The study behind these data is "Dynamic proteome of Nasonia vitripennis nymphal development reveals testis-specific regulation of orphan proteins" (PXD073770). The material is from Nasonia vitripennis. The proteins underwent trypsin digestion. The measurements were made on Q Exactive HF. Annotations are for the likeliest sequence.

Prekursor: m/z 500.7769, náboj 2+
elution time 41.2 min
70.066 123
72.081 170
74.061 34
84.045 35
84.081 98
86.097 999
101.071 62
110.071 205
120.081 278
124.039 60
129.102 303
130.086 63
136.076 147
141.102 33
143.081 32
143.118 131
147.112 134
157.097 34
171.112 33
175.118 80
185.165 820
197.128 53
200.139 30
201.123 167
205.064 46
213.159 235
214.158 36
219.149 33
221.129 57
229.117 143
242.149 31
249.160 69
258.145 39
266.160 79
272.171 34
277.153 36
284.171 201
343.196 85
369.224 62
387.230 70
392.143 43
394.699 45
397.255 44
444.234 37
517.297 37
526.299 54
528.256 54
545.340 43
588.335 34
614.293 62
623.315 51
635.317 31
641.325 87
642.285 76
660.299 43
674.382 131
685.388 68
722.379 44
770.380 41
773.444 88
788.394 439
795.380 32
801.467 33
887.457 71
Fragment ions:
mz,ion
147.11,y1
284.17,y2
397.26,y3
526.30,y4
641.33,y5
788.39,y6
394.70,y6++
887.46,y7
444.23,y7++
213.16,b2
129.10,y1-H2O
130.09,y1-NH3
266.16,y2-H2O
623.32,y5-H2O
770.38,y6-H2O
185.17,a2
392.14,int FDE
72.08,immonium V
84.05,immonium E-H2O
84.08,immonium K-NH3
86.10,immonium L/I
110.07,immonium H
120.08,immonium F
Top hit: IVFDELHK, probability 0.99
PTMs: none | Mass error: +0.3 ppm | Share of listed intensity explained: 64% | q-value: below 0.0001 | Measured neutral mass: 999.539 Da | Order not fixed by the main ion series: none